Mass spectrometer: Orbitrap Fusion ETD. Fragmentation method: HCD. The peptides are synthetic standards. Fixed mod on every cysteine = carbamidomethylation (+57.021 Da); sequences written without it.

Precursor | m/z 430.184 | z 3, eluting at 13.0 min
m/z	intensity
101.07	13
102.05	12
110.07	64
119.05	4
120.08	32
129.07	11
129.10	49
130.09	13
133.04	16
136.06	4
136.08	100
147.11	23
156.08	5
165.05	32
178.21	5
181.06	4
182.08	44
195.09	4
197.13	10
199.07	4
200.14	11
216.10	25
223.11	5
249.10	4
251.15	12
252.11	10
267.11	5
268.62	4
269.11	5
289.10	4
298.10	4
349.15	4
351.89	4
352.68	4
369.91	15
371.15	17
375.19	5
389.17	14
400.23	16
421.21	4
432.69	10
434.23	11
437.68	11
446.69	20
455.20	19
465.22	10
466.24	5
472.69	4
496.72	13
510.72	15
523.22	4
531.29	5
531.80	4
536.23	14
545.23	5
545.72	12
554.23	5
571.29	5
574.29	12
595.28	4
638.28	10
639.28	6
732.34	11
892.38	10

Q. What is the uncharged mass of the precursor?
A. 1287.530 Da [(m/z − 1.00728) × 3].

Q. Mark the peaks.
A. 101.07 -> Imm-Q; 102.05 -> Imm-E; 110.07 -> Imm-H; 133.04 -> Imm-C(cam); 136.08 -> Imm-Y; 182.08 -> y1+; 199.07 -> b2-NH3+; 216.10 -> b2+; 249.10 -> int. HE-H2O; 251.15 -> int. IH; 267.11 -> int. HE; 269.11 -> y2+; 289.10 -> int. CQ; 298.10 -> int. HC; 437.68 -> b7-H2O++; 446.69 -> b7++; 466.24 -> b4+; 510.72 -> b8++; 545.23 -> b9-H2O++; 545.72 -> b9-NH3++; 554.23 -> b9++; 595.28 -> b5+; 732.34 -> b6+

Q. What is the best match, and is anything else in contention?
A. TNIHEHCQSY - 99%

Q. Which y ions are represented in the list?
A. y1 and y2.